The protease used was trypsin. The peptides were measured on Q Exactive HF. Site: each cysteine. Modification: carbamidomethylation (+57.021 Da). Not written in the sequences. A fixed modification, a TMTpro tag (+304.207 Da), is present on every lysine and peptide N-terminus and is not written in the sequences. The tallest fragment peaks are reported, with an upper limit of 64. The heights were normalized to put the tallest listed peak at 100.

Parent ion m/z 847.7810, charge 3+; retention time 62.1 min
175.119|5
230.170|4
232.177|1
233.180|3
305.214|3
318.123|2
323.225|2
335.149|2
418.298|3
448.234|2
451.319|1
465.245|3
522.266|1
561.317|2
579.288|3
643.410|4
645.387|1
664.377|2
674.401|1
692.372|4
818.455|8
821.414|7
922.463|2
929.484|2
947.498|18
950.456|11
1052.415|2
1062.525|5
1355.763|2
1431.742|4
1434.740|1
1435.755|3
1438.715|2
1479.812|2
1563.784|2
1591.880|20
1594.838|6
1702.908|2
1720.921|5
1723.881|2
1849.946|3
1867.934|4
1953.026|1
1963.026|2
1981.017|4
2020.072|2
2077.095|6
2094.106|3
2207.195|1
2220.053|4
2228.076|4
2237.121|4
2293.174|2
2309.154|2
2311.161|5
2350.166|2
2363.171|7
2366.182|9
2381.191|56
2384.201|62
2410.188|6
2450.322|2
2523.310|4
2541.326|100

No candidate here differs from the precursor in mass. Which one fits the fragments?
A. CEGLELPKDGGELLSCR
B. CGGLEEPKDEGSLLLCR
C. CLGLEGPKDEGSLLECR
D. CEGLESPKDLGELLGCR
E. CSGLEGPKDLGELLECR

The answer is B.

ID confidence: 99%
Annotation: [(175.119, "y1"), (305.214, "whole tag"), (318.123, "y2-NH3"), (335.149, "y2"), (448.234, "y3"), (465.245, "b1"), (522.266, "b2"), (561.317, "y4"), (579.288, "b3"), (645.387, "internal PKD"), (664.377, "a4"), (674.401, "y5"), (692.372, "b4"), (818.455, "y7"), (821.414, "b5"), (922.463, "a6"), (929.484, "y8-H2O"), (947.498, "y8"), (950.456, "b6"), (1062.525, "y9"), (1479.812, "b8"), (1591.880, "y11"), (1594.838, "b9"), (1702.908, "y12-H2O"), (1720.921, "y12"), (1723.881, "b10"), (1867.934, "b12"), (1953.026, "a13"), (1981.017, "b13"), (2020.072, "y15"), (2077.095, "y16"), (2094.106, "b14"), (2207.195, "b15"), (2541.326, "precursor")]